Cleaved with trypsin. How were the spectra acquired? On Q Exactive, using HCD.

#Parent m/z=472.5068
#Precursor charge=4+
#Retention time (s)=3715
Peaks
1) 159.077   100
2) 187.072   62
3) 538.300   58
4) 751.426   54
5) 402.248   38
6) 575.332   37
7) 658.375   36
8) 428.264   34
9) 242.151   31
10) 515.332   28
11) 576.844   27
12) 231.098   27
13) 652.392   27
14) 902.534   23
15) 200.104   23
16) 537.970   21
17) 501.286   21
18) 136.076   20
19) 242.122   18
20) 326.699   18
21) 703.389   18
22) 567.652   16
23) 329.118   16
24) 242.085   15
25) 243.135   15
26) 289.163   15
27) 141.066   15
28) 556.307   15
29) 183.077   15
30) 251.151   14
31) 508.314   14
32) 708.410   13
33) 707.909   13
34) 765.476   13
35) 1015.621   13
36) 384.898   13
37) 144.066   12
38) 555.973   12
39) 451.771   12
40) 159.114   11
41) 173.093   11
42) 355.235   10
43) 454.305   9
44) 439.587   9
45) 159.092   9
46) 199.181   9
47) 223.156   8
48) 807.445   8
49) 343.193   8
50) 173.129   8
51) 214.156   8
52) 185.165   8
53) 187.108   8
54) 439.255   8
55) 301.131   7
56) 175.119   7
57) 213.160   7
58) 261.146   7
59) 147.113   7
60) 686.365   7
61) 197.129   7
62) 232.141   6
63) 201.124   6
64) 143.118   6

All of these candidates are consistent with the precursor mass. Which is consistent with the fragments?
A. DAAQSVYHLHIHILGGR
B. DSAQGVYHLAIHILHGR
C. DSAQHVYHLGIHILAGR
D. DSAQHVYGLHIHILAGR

Which one? A, DAAQSVYHLHIHILGGR.

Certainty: confident, 99%
Interpreted peaks: 136.076 imm(Y), 159.077 a2, 159.114 int. SV-CO, 175.119 y1, 187.072 b2, 187.108 int. SV, 200.104 int. AQ, 223.156 int. HL-CO, 232.141 y2, 251.151 int. HL, 289.163 y3, 301.131 int. YH, 326.699 y6++, 384.898 y10+++, 402.248 y4, 439.255 y11+++, 439.587 y11+++ isotope, 451.771 y8++, 501.286 y13+++, 508.314 y9++, 515.332 y5, 567.652 y15+++, 576.844 y10++, 652.392 y6, 658.375 y11++, 707.909 y12++, 708.410 y12++ isotope, 751.426 y13++, 765.476 y7, 902.534 y8, 1015.621 y9